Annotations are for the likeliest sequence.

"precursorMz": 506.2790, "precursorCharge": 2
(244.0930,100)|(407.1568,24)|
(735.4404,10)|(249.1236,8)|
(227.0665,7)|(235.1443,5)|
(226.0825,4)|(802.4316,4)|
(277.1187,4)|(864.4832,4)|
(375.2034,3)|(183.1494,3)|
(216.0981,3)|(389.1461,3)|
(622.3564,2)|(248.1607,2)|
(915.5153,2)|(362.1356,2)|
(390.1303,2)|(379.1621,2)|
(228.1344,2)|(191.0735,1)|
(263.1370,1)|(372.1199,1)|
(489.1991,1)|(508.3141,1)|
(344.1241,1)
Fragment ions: y6 735.44, a2 249.12, b2 277.12, y7 864.48, y5 622.36, y2 248.16, y4 508.31
Suggested sequence: FELNFITK - 99%
Theoretical neutral mass: 1010.5437 Da; Intensity explained: 15%; Bond coverage: 5 of 7; Protein: U3 small nucleolar RNA-associated protein 6 (UTP6, Q02354); Location: 188-195; Organism: Saccharomyces cerevisiae; Measured neutral mass: 1010.543 Da; Order not shown by the fragments: F5-I6, T7-K8

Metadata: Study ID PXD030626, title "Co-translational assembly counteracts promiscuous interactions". The biological material was derived from Saccharomyces cerevisiae. Sample conditions: material: affinity pull-down eluate. The enzyme used for digestion was trypsin. Source instrument: Orbitrap Fusion Lumos. Where isotope peaks gave a fragment's charge, it was converted to its singly charged m/z.